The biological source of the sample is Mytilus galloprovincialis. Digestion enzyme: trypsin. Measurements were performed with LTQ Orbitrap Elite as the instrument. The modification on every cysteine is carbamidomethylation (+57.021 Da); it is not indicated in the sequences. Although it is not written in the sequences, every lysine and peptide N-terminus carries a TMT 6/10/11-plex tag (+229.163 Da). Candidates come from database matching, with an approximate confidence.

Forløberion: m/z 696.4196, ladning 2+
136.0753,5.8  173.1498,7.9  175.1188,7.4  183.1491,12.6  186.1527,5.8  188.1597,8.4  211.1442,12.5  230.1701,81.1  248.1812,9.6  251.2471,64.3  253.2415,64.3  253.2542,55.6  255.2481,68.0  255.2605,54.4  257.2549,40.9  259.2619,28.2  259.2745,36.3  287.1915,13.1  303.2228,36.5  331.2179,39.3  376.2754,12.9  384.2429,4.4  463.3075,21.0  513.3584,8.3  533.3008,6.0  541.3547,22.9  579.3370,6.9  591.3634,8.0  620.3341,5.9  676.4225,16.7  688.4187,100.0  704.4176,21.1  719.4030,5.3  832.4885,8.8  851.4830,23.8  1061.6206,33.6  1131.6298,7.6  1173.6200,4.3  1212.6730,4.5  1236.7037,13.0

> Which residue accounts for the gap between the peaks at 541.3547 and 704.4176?
It works out to 163.0629, which fits tyrosine (Y) (residue mass 163.0633).

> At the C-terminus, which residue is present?
That is lysine (K).

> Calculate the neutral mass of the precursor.
By the relation M = (m/z − 1.00728) × 2, M is 1390.825 Da.

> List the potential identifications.
1. TPLYPQSK, 99%

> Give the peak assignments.
y1 +K 376.2754, y2 +S 463.3075, y3 +Q 591.3634, y4 +P 688.4187, y5 +Y 851.4830, y7 +PL 1061.6206, b1 +T 331.2179, b3 +PL 541.3547, b4 +Y 704.4176, a1 303.2228, a3 513.3584, a4 676.4225, immonium Y 136.0753, intact tag 230.1701
Likely co-fragmented peptide: QKNQAEVIVTSGSLR [z=3] - y1 175.1188, y6 620.3341, y7 719.4030, y8 832.4885, y11 1131.6298